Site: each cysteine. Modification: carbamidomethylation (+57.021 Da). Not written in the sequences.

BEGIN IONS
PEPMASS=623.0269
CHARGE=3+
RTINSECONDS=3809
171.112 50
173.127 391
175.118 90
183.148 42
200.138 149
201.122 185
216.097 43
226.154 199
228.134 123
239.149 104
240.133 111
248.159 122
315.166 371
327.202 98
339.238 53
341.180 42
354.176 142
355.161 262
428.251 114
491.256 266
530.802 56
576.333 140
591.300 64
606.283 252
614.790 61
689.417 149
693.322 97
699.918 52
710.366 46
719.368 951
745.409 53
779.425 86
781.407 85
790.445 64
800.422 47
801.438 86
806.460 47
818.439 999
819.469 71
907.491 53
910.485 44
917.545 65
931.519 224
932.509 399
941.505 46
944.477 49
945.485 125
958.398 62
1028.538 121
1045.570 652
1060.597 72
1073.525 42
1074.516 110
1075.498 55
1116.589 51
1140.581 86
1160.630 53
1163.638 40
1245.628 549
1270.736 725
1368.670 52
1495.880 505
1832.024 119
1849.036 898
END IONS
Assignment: QKDPKPLKNEITNLTK
Posterior probability: 99%
Modified residues: none; Formula: C82H143N23O26; Precursor mass error: +0.8 ppm; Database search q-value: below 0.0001; Neutral mass: 1866.059 Da; Stretches of unproven order: Q1-D3, P6-L7, N9-E10, T12-L14, T15-K16
Peak identities: 239.149 b2-H2O; 240.133 b2-NH3; 248.159 y2; 339.238 internal KPL; 341.180 internal KDP; 354.176 b3-H2O; 355.161 b3-NH3; 530.802 y9++; 576.333 y5; 689.417 y6; 699.918 y12++; 745.409 b13-NH3++; 790.445 b7-NH3; 801.438 y7-NH3; 917.545 b8-H2O; 932.509 y8; 1060.597 y9; 1160.630 b10-H2O; 1270.736 y11; 1495.880 y13

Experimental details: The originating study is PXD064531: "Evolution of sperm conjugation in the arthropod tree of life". Conditions of this sample: organism: Cuerna striata; material: spermatostyles (pooled from several males); extract: SDS-PAGE gel slice, in-gel tryptic digest; fraction: gel slice 2. Proteolytic enzyme: trypsin. Instrument for these spectra: Orbitrap Fusion Lumos.